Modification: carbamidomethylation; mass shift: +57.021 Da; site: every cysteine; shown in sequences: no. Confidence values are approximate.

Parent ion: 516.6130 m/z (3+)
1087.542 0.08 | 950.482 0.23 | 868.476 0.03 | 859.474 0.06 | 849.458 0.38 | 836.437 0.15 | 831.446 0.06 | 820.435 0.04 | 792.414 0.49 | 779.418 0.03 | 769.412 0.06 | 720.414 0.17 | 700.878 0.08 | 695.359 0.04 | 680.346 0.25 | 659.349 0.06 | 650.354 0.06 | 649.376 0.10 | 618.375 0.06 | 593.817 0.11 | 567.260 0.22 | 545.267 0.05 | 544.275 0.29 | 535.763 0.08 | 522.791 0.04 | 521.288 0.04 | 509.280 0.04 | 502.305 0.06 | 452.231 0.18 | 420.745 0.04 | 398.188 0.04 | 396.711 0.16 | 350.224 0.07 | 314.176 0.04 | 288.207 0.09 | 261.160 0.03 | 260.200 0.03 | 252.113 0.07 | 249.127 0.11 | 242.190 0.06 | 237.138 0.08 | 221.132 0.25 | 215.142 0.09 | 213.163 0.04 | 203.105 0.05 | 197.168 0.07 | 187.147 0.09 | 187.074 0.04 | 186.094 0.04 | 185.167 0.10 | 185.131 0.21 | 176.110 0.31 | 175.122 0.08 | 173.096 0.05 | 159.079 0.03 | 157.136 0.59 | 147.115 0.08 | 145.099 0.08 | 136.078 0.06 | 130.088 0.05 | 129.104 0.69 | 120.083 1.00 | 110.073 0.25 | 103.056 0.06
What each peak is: 175.122 -> y1, 452.231 -> y3, 567.260 -> y4, 680.346 -> y5, 779.418 -> y6, 836.437 -> y7, 950.482 -> y8, 1087.542 -> y9, 544.275 -> y9++, 650.354 -> y11++, 700.878 -> y12++, 249.127 -> b2, 769.412 -> b7, 868.476 -> b8, 535.763 -> y9-NH3++, 695.359 -> b6-NH3, 221.132 -> a2, 185.167 -> IV-CO internal, 187.147 -> TI-CO internal, 213.163 -> IV internal, 215.142 -> TI internal, 237.138 -> VH internal, 252.113 -> HN internal, 350.224 -> IVH internal, 110.073 -> H immonium, 120.083 -> F immonium, 136.078 -> Y immonium
Shortlist:
1. FTIVHNGVIDNYR (0.99)
Mods: none; Molecular formula: C70H106N20O20; Calculated monoisotopic mass: 1546.7892 Da; From protein: Glutamine--fructose-6-phosphate aminotransferase [isomerizing] (glmS, A0A2X0QFP9)
Likely co-fragmented peptide: AIEAFNQLK [z=2] - 147.115 -> y1, 185.131 -> b2, 260.200 -> y2, 314.176 -> b3, 502.305 -> y4, 649.376 -> y5, 720.414 -> y6, 849.458 -> y7

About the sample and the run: The sample: material: bacterial cells; medium: meat simulation medium; time: exponential growth phase. Proteolytic enzyme: trypsin. Acquisition: HCD on Q Exactive HF-X.